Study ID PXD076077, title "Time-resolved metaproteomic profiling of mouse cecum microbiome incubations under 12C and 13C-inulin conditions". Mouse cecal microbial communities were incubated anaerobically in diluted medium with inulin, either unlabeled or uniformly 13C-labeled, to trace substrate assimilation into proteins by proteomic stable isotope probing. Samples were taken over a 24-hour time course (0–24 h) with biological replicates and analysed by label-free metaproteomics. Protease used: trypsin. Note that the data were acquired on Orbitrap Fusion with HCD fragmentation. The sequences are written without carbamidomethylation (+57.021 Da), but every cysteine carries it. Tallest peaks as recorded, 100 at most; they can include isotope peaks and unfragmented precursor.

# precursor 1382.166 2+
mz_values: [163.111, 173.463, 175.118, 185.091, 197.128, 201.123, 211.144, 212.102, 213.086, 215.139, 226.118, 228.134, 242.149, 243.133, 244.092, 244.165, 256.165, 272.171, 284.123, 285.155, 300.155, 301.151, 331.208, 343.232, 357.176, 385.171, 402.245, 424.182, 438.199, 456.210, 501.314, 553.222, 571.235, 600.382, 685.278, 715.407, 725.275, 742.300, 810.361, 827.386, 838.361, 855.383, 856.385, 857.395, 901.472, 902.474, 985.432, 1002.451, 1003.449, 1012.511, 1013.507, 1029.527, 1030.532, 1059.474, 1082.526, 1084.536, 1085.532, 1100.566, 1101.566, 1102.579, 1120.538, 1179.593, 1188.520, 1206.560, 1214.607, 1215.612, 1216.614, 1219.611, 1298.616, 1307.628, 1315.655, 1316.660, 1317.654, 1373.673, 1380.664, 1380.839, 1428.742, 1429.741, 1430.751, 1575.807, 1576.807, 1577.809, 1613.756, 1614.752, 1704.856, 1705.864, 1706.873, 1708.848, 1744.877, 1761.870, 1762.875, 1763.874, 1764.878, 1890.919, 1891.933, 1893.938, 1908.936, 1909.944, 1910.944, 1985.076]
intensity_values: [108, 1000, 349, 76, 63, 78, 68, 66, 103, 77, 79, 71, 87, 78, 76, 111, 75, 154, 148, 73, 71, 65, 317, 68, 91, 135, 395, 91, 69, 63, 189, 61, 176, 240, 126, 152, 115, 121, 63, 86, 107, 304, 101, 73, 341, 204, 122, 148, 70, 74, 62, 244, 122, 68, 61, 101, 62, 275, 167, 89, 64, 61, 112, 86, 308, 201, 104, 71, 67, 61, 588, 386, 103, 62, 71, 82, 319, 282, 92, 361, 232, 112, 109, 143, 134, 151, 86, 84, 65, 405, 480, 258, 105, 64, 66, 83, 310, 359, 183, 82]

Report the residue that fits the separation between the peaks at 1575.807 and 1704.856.
Gap: 129.049 | Match: glutamate (E) | Residue mass: 129.043

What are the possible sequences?
DPATGENGLFGEFLTNAQGEDVVAGVR - almost certain, 99%

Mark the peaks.
175.118 (y1+), 185.091 (a2+), 197.128 (internal LT-H2O), 213.086 (b2+), 215.139 (internal LT), 228.134 (internal VAG), 244.092 (internal EN), 284.123 (b3+), 285.155 (internal NGL), 331.208 (y3+), 357.176 (a4+), 385.171 (b4+), 402.245 (y4+), 424.182 (b5-H2O+), 456.210 (internal PATGE), 501.314 (y5+), 553.222 (b6-H2O+), 571.235 (b6+), 600.382 (y6+), 685.278 (b7+), 715.407 (y7+), 725.275 (b8-NH3+), 742.300 (b8+), 827.386 (a9+), 838.361 (b9-NH3+), 855.383 (b9+), 856.385 (b9+ isotope), 857.395 (b9+ 2nd isotope), 901.472 (y9+), 902.474 (y9+ isotope), 985.432 (b10-NH3+), 1002.451 (b10+), 1003.449 (b10+ isotope), 1012.511 (y10-NH3+), 1013.507 (y10-NH3+ isotope), 1029.527 (y10+), 1030.532 (y10+ isotope), 1059.474 (b11+), 1100.566 (y11+), 1101.566 (y11+ isotope), 1102.579 (y11+ 2nd isotope), 1188.520 (b12+), 1214.607 (y12+), 1215.612 (y12+ isotope), 1216.614 (y12+ 2nd isotope), 1315.655 (y13+), 1316.660 (y13+ isotope), 1317.654 (y13+ 2nd isotope), 1428.742 (y14+), 1429.741 (y14+ isotope), 1430.751 (y14+ 2nd isotope), 1575.807 (y15+), 1576.807 (y15+ isotope), 1577.809 (y15+ 2nd isotope), 1704.856 (y16+), 1705.864 (y16+ isotope), 1706.873 (y16+ 2nd isotope), 1761.870 (y17+), 1762.875 (y17+ isotope), 1763.874 (y17+ 2nd isotope), 1764.878 (y17+ 3rd isotope), 1890.919 (y18-H2O+), 1891.933 (y18-H2O+ isotope), 1908.936 (y18+), 1909.944 (y18+ isotope), 1910.944 (y18+ 2nd isotope)

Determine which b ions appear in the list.
b2, b3, b4, b6, b7, b8, b9, b10, b11 and b12.

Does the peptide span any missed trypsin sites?
No missed cleavages.

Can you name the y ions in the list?
y1, y3, y4, y5, y6, y7, y9, y10, y11, y12, y13, y14, y15, y16, y17 and y18.